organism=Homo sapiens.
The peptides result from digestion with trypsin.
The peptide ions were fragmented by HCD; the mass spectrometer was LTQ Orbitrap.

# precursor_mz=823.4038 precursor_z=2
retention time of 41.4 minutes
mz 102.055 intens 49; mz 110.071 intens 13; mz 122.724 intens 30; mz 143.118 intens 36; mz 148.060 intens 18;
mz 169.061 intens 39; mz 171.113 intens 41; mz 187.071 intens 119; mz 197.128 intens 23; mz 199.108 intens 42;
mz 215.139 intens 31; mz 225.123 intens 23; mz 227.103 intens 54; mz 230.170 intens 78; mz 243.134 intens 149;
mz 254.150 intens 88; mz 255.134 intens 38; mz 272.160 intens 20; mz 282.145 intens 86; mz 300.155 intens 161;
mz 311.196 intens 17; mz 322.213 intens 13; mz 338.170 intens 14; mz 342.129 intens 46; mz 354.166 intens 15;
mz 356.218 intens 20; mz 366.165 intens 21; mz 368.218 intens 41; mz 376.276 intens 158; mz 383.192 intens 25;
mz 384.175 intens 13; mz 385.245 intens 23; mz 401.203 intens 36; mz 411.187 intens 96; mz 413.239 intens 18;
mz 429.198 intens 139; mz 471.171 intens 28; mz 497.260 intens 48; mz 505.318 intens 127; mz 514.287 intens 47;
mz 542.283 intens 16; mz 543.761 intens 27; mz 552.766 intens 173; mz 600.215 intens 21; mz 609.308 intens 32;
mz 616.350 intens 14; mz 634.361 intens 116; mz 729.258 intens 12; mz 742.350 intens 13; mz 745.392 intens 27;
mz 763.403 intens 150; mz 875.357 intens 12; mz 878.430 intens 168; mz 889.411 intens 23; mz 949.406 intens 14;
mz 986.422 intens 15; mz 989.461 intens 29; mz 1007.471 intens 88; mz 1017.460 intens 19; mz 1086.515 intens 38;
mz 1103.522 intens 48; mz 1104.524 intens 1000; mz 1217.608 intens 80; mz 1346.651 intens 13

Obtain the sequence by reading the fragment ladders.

With a charge of 2+, the precursor at m/z 823.4038 amounts to 1644.793 Da as a neutral molecule.

From the C-terminus, the y series, with water plus one proton (19.018) as its origin:
y1 376.276: +357.258 = K(+229.16)
y2 505.318: +129.042 = E
y3 634.361: +129.043 = E
y4 763.403: +129.042 = E
y5 878.430: +115.027 = D
y6 1007.471: +129.041 = E
y7 1104.524: +97.053 = P
y8 1217.608: +113.084 = L/I
y9 1346.651: +129.043 = E
From the end of the y ladder to the whole peptide (MH+): 299.15 = tentatively L/I + W, order unknown

From the N-terminus, the b series, with one proton (1.007) as its origin:
b 187.071: +186.064 = tentatively W, or A + D, or E + G, order unknown
b 300.155: +113.084 = L/I
b 429.198: +129.043 = E
b 542.283: +113.085 = L/I

The steps fix <186.064>LELPEDEEEK[TMT6plex], where a mass stands for residues that they leave open. Any L could be I.

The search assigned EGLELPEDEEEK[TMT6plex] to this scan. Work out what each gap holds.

186.064: EG, 186.064 by calculation
The peptide's calculated mass is 1644.793 Da.

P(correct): 0.99
Peaks accounted for:
376.276: y1
505.318: y2
634.361: y3
763.403: y4
878.430: y5
1007.471: y6
1104.524: y7
552.766: y7(2+)
1217.608: y8
609.308: y8(2+)
1346.651: y9
187.071: b2
300.155: b3
429.198: b4
542.283: b5
616.350: y3-H2O
745.392: y4-H2O
989.461: y6-H2O
1086.515: y7-H2O
543.761: y7-H2O(2+)
169.061: b2-H2O
282.145: b3-H2O
411.187: b4-H2O
102.055: a1
272.160: a3
401.203: a4
514.287: a5
143.118: internal GL-CO
171.113: internal GL
199.108: internal PE-CO
215.139: internal LE-CO
225.123: internal LE-H2O
227.103: internal PE
243.134: internal LE
342.129: internal PED
356.218: internal LEL
413.239: internal GLEL
471.171: internal PEDE
600.215: internal PEDEE
729.258: internal PEDEEE
230.170: tag ion